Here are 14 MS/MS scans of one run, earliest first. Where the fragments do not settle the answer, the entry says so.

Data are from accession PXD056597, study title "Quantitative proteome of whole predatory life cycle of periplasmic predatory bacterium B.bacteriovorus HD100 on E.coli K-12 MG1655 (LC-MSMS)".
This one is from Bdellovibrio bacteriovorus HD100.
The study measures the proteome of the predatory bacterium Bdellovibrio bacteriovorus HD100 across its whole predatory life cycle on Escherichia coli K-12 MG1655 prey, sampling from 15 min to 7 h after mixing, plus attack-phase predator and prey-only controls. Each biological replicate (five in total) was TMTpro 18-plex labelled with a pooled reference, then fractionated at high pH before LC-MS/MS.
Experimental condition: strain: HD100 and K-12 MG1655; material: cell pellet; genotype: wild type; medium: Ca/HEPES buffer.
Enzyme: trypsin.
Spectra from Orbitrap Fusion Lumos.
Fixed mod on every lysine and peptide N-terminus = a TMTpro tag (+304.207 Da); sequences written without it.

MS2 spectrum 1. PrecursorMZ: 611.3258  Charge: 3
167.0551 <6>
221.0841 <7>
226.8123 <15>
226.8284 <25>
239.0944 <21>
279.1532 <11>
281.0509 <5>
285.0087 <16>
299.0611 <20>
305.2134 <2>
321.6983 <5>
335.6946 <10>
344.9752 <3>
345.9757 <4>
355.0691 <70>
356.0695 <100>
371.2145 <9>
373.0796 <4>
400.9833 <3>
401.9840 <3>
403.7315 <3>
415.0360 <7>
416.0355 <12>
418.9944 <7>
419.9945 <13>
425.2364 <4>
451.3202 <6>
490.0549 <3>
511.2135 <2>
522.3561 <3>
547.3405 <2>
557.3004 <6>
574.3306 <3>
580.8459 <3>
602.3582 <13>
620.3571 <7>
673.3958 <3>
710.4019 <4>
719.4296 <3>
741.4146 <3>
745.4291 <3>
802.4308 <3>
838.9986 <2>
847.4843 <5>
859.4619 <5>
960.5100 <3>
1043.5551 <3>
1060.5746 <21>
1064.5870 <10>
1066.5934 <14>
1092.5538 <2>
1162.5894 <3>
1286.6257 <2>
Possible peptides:
1) HDIAMTGEVTLQGR | highly likely, 90%
Molecular formula: C71[13C]7H131N21[15N]2O25S
Bonds covered: 8 of 13
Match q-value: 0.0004
Neutral mass: 1830.956 Da
What each peak is: b2^2 at 279.1532, cleaved tag at 305.2134, b3^2 at 335.6946, b4^2 at 371.2145, b2 at 557.3004, y5 at 574.3306, y6 at 673.3958, b4 at 741.4146, y7 at 802.4308, y8 at 859.4619, y9 at 960.5100, y11 at 1162.5894
Probable co-eluting peptide: SIDVQISR, charge 2, m/z 611.36; its peaks: y5 at 602.3582, b3 at 620.3571, b4 at 719.4296, b5 at 847.4843

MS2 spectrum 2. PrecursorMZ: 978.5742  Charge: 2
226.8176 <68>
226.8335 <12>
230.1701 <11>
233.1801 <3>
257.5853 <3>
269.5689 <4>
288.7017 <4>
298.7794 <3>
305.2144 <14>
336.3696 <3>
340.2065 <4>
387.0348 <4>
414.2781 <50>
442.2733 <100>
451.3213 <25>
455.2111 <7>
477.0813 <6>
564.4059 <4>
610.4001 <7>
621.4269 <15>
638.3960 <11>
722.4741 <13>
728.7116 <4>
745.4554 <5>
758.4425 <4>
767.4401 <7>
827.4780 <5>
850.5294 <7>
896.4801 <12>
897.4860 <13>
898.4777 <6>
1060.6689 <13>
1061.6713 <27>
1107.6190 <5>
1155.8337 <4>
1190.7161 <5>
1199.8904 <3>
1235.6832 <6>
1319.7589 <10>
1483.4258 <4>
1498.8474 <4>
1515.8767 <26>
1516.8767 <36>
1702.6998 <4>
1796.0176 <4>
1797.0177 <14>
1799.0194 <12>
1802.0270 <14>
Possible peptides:
1) HPVEEPLQTGIK | almost certain, 99%
Molecular formula: C76[13C]14H148N18[15N]4O25
Bonds covered: 9 of 11
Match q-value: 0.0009
Neutral mass: 1955.134 Da
What each peak is: cleaved tag at 305.2144, a1 at 414.2781, b1 at 442.2733, y1 at 451.3213, internal-PVEE at 455.2111, y2 at 564.4059, a3 at 610.4001, y3 at 621.4269, b3 at 638.3960, y4 at 722.4741, b4 at 767.4401, y5 at 850.5294, b5 at 896.4801, b5 M+1 at 897.4860, y7 at 1060.6689

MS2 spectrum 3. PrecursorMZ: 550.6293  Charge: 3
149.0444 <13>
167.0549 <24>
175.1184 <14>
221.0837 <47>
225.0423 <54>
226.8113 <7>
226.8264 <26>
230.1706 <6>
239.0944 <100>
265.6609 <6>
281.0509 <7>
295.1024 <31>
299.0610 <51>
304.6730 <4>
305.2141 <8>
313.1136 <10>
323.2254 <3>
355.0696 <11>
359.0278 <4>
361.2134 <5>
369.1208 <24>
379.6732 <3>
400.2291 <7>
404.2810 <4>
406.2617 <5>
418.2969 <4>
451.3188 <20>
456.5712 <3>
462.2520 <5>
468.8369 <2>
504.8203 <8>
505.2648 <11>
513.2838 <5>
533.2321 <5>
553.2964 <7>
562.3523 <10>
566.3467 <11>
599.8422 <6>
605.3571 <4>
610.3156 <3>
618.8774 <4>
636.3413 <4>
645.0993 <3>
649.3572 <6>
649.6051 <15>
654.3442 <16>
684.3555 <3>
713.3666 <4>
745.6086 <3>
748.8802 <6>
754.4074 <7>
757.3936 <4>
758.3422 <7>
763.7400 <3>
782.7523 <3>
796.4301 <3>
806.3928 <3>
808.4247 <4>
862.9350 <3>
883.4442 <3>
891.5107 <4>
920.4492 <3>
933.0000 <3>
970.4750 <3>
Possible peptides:
1) TM[Oxidation]TLEGMDK | highly likely, 90%
Molecular formula: C57[13C]14H122N12[15N]4O23S2
Bonds covered: 7 of 8
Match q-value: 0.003
Neutral mass: 1648.866 Da
What each peak is: cleaved tag at 305.2141, b1 at 406.2617, y1 at 451.3188, b2 at 553.2964, y2 at 566.3467, b3 at 654.3442, y4 at 754.4074, y5 at 883.4442

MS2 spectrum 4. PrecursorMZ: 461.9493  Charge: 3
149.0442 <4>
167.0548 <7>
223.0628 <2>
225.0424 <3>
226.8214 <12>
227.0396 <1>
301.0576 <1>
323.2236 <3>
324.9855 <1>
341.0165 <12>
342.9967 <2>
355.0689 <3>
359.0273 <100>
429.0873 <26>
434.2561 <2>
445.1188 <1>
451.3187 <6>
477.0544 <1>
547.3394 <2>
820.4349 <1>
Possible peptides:
1) ELESGLK | more likely than not, 75%
2) EISDALK | less likely, 10%
The evidence is split between these peptides.
Neutral mass: 1382.826 Da
What each peak is, taking the likeliest candidate: b1 at 434.2561, y1 at 451.3187, b2 at 547.3394, b5 at 820.4349

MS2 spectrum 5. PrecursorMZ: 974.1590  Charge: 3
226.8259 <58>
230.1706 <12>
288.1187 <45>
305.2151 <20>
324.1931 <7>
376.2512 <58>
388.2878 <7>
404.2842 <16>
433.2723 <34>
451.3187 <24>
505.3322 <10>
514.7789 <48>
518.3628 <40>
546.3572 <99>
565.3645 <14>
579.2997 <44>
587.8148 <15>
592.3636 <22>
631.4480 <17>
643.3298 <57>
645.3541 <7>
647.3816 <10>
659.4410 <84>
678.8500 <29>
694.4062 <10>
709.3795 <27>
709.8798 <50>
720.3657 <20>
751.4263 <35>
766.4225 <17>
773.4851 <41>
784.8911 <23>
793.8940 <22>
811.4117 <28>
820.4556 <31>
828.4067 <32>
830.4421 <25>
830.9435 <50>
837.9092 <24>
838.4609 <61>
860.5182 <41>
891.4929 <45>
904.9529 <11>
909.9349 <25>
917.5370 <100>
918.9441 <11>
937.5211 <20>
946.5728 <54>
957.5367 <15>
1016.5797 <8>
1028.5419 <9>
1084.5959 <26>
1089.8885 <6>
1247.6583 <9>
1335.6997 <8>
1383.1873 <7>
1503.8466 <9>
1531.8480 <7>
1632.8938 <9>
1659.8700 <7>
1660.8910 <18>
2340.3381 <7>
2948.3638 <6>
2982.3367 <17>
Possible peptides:
1) VTSPMAHEQATESYFVSGENK | almost certain, 99%
Molecular formula: C115[13C]14H200N28[15N]4O42S
Bonds covered: 18 of 20
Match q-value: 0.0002
Neutral mass: 2919.455 Da
What each peak is: cleaved tag at 305.2151, b1 at 404.2842, y1 at 451.3187, b2 at 505.3322, b7^2 at 514.7789, y2 at 565.3645, b8^2 at 579.2997, b3 at 592.3636, b9^2 at 643.3298, b10^2 at 678.8500, y3 at 694.4062, b11-H2O^2 at 720.3657, y4 at 751.4263, b12-H2O^2 at 784.8911, b12^2 at 793.8940, b5 at 820.4556, b13-H2O^2 at 828.4067, y5 at 838.4609, b6 at 891.4929, b14-H2O^2 at 909.9349, b14^2 at 918.9441, y6 at 937.5211, b7 at 1028.5419, y7 at 1084.5959, y8 at 1247.6583

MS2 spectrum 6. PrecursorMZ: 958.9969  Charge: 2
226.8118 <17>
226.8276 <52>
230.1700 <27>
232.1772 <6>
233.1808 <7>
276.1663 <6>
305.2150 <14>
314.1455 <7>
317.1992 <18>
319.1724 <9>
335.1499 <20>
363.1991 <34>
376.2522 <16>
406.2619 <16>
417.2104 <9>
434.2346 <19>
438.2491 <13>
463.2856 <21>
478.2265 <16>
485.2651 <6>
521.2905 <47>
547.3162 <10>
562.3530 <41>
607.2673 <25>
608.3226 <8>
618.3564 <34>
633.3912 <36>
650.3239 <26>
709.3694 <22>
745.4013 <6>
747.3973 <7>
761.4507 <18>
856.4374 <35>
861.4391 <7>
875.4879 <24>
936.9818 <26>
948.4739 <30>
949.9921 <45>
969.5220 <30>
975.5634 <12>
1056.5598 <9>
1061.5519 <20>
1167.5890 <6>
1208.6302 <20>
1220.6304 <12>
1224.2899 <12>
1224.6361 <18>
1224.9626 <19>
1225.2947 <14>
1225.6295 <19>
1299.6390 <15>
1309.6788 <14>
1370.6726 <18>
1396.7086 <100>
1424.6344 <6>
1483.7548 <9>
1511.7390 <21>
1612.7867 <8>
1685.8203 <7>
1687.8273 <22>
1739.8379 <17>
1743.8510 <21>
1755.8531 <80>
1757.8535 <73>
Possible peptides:
1) TDSTFLSNEAITASR | almost certain, 98%
Molecular formula: C75[13C]7H134N20[15N]2O30
Bonds covered: 11 of 14
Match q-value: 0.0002
Neutral mass: 1915.979 Da
What each peak is: cleaved tag at 305.2150, b1 at 406.2619, y4-NH3 at 417.2104, y4 at 434.2346, b2 at 521.2905, y5 at 547.3162, b3 at 608.3226, y6 at 618.3564, b4 at 709.3694, y7 at 747.3973, b5 at 856.4374, y8 at 861.4391, y9 at 948.4739, prec-H2O^2 at 949.9921, b6 at 969.5220, b7 at 1056.5598, y10 at 1061.5519, y11 at 1208.6302, b9 at 1299.6390, y12 at 1309.6788, b10 at 1370.6726, y13 at 1396.7086, b11 at 1483.7548, y14 at 1511.7390

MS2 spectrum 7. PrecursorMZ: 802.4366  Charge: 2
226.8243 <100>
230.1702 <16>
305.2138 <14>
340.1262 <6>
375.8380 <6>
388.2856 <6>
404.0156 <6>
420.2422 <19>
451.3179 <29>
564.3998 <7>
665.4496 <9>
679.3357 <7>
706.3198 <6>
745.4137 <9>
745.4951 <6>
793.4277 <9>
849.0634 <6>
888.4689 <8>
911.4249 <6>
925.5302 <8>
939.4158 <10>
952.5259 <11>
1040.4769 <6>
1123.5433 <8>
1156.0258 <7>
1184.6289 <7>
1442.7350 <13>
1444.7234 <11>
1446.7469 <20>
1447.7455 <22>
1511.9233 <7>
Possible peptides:
1) DQMMETLK | almost certain, 99%
Molecular formula: C56[13C]14H120N12[15N]4O21S2
Bonds covered: 5 of 7
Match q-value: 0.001
Neutral mass: 1602.859 Da
What each peak is: cleaved tag at 305.2138, b1 at 420.2422, y1 at 451.3179, y2 at 564.3998, y3 at 665.4496, b3 at 679.3357, prec-H2O^2 at 793.4277, a5 at 911.4249, y5 at 925.5302, b5 at 939.4158, b6 at 1040.4769, y7 at 1184.6289

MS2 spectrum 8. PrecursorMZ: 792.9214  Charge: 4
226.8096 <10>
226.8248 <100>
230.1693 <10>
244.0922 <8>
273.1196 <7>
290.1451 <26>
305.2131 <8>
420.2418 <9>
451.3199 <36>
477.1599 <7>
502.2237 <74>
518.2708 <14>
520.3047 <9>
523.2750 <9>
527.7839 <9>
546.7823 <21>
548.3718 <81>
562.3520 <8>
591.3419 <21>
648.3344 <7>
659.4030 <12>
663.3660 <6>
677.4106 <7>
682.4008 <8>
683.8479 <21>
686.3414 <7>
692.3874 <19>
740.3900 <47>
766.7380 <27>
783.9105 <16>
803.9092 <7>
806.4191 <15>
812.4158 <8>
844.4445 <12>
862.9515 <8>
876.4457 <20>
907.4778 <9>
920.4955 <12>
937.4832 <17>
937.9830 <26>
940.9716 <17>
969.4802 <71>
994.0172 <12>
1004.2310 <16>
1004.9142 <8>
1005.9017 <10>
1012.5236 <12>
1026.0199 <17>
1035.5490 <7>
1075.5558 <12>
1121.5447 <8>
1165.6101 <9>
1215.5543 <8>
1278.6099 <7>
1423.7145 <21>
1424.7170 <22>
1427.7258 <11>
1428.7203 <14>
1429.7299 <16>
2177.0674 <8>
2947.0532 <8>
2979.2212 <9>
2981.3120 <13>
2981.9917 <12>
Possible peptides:
1) SVSRDEVM[Oxidation]AALSGQEGIVVQDEPK | almost certain, 99%
Molecular formula: C122[13C]14H228N32[15N]4O47S
Bonds covered: 14 of 23
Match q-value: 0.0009
Neutral mass: 3167.656 Da
What each peak is: internal-SGQ at 273.1196, cleaved tag at 305.2131, y1 at 451.3199, y2 at 548.3718, b9^2 at 648.3344, y3-H2O at 659.4030, y3 at 677.4106, b10^2 at 683.8479, b11^2 at 740.3900, b12^2 at 783.9105, b13-NH3^2 at 803.9092, b13^2 at 812.4158, b14^2 at 876.4457, y5 at 920.4955, b15^2 at 940.9716, b16^2 at 969.4802, b17^2 at 1026.0199, b18^2 at 1075.5558, b9-NH3 at 1278.6099

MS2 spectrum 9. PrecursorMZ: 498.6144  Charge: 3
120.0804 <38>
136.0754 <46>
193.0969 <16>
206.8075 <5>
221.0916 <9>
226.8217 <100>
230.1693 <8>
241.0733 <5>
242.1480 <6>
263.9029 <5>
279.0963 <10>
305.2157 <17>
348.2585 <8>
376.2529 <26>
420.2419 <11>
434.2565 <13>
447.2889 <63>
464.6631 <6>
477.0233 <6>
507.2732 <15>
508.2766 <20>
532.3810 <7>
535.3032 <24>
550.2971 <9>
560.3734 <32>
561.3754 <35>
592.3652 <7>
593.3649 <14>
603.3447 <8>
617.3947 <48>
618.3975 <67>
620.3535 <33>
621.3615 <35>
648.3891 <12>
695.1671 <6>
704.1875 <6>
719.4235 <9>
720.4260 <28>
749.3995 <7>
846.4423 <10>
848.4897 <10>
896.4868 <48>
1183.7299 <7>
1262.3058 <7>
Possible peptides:
1) ETIPQAFIDR | highly likely, 90%
Molecular formula: C61[13C]7H109N15[15N]2O20
Bonds covered: 5 of 9
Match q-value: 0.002
Neutral mass: 1492.821 Da
What each peak is: imm F at 120.0804, cleaved tag at 305.2157, b1 at 434.2565, b2 at 535.3032, y4 at 550.2971, b3 at 648.3891, y6 at 749.3995, y7 at 846.4423

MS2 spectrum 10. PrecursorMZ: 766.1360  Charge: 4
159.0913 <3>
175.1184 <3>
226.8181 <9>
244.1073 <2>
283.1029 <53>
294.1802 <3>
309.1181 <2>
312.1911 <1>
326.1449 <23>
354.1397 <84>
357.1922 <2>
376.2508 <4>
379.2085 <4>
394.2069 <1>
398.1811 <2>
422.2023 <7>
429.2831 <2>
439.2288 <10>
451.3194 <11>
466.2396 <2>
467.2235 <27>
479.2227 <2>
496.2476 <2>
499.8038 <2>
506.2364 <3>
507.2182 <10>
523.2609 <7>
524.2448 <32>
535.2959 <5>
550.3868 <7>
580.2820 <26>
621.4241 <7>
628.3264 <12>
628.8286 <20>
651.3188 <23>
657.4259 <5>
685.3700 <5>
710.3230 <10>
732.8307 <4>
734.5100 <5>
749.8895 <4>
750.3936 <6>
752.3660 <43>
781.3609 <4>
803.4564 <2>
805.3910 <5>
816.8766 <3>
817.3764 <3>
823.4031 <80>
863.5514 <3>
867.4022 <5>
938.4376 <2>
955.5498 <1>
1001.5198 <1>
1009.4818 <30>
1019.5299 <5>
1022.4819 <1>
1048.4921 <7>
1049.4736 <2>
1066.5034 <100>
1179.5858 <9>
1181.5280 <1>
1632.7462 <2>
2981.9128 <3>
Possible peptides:
1) AELGGASEPLTVPAPWNEAPHDAQGSR | highly likely, 90%
Molecular formula: C127[13C]7H206N36[15N]2O44
Bonds covered: 9 of 26
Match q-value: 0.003
Neutral mass: 3060.515 Da
What each peak is: imm W at 159.0913, y1 at 175.1184, b1 at 376.2508, y13^2 at 732.8307, b6 at 803.4564, y15^2 at 816.8766, y15^2 M+1 at 817.3764, y8 at 867.4022, y9 at 938.4376, b8-H2O at 1001.5198, b8 at 1019.5299, y10-H2O at 1049.4736, y11 at 1181.5280, y15 at 1632.7462

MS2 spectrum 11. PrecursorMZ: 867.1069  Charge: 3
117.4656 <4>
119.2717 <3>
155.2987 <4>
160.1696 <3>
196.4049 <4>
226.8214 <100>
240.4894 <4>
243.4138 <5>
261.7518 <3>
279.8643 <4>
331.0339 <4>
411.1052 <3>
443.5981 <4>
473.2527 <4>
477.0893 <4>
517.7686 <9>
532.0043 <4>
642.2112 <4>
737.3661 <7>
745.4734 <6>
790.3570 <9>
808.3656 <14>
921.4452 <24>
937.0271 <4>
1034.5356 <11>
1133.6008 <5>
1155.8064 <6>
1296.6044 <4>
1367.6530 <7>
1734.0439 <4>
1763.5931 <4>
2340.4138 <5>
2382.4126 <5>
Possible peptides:
1) EDDGSLIVVATSWGQPEHAQR | highly likely, 90%
Molecular formula: C106[13C]7H176N30[15N]2O38
Bonds covered: 7 of 20
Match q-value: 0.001
Neutral mass: 2598.299 Da
What each peak is: y6 at 737.3661, b5-H2O at 790.3570, b5 at 808.3656, b6 at 921.4452, b7 at 1034.5356, b8 at 1133.6008, y11 at 1296.6044, y12 at 1367.6530

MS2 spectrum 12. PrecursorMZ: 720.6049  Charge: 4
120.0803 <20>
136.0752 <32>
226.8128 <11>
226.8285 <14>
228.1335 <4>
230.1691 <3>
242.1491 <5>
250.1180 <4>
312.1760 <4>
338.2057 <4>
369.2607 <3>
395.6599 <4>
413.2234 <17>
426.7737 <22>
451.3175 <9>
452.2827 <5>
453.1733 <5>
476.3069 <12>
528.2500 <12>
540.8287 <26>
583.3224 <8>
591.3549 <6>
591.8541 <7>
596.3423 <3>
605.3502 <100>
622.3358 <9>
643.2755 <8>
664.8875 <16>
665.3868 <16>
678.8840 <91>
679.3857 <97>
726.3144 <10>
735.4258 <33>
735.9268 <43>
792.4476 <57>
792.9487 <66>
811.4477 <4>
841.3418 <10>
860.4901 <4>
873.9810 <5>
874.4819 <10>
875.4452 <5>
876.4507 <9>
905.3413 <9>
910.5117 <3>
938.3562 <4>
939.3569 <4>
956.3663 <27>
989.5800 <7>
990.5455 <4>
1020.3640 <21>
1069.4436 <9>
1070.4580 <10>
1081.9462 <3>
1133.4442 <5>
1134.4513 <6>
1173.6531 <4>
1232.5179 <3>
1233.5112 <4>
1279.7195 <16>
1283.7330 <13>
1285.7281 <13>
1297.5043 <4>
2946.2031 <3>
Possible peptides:
1) KDVEEFLNYLDDM[Oxidation]DDTHR | almost certain, 99%
Molecular formula: C112[13C]14H193N27[15N]4O43S
Bonds covered: 16 of 17
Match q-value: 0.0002
Neutral mass: 2878.390 Da
What each peak is: imm F at 120.0803, imm Y at 136.0752, internal-LN at 228.1335, y2 at 312.1760, b1^2 at 369.2607, y6^2 at 395.6599, y3 at 413.2234, b2^2 at 426.7737, y7^2 at 453.1733, b3^2 at 476.3069, y4 at 528.2500, b4^2 at 540.8287, b5-H2O^2 at 596.3423, b5^2 at 605.3502, y5 at 643.2755, b6^2 at 678.8840, b6^2 M+1 at 679.3857, y6-CH4SO at 726.3144, b7^2 at 735.4258, b7^2 M+1 at 735.9268, b8^2 at 792.4476, b8^2 M+1 at 792.9487, y7-CH4SO at 841.3418, b9^2 at 873.9810, b9^2 M+1 at 874.4819, y7 at 905.3413, y8-CH4SO at 956.3663, y8 at 1020.3640, y9-CH4SO at 1069.4436, y9 at 1133.4442, y9 M+1 at 1134.4513, y10-CH4SO at 1232.5179, y10-CH4SO M+1 at 1233.5112

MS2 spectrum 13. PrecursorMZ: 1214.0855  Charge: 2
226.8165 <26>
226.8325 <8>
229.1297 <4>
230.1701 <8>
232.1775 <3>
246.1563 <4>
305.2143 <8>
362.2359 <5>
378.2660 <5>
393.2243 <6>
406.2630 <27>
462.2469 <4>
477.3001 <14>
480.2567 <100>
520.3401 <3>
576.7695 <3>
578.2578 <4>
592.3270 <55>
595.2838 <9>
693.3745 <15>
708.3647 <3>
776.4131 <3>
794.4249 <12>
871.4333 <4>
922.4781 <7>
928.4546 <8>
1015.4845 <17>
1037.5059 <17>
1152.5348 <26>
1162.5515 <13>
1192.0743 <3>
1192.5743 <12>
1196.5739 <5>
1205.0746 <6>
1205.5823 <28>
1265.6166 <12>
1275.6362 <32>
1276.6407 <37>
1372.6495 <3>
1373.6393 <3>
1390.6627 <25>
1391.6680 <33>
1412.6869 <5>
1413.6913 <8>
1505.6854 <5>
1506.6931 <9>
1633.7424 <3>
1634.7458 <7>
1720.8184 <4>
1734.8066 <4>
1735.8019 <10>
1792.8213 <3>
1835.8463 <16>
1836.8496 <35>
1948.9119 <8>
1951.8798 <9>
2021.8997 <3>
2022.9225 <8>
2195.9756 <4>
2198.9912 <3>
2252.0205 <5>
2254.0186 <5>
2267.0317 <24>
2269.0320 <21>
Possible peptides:
1) TADTTQDDLFSGYLDSFAR | almost certain, 99%
Molecular formula: C100[13C]7H160N24[15N]2O38
Bonds covered: 17 of 18
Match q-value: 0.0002
Neutral mass: 2426.156 Da
What each peak is: y2-NH3 at 229.1297, y2 at 246.1563, cleaved tag at 305.2143, a1 at 378.2660, y3 at 393.2243, b1 at 406.2630, y4-H2O at 462.2469, b2 at 477.3001, y4 at 480.2567, y5-NH3 at 578.2578, b3 at 592.3270, y5 at 595.2838, b4 at 693.3745, y6 at 708.3647, b5-H2O at 776.4131, b5 at 794.4249, y7 at 871.4333, b6 at 922.4781, y8 at 928.4546, y9 at 1015.4845, b7 at 1037.5059, b8 at 1152.5348, y10 at 1162.5515, prec-H2O^2 at 1205.0746, prec-NH3^2 at 1205.5823, b9 at 1265.6166, y11 at 1275.6362, y11 M+1 at 1276.6407, y12-H2O at 1372.6495, y12-NH3 at 1373.6393, y12 at 1390.6627, y12 M+1 at 1391.6680, b10 at 1412.6869, b10 M+1 at 1413.6913, y13 at 1505.6854, y14 at 1633.7424, y15 at 1734.8066, y16 at 1835.8463, y18 at 2021.8997

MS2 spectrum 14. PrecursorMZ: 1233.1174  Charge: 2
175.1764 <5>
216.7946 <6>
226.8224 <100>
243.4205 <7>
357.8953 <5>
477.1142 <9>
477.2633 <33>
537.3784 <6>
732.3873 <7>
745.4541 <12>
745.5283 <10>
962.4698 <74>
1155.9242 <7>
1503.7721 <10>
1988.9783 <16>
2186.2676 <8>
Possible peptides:
1) GDPSAAMLEVLDPEQNATFR | about even, 60%
2) something unlisted | about even, 40%
Neutral mass: 2464.220 Da
What each peak is: b2 at 477.2633, b5 at 732.3873, y8 at 962.4698, b12 at 1503.7721, y18 at 1988.9783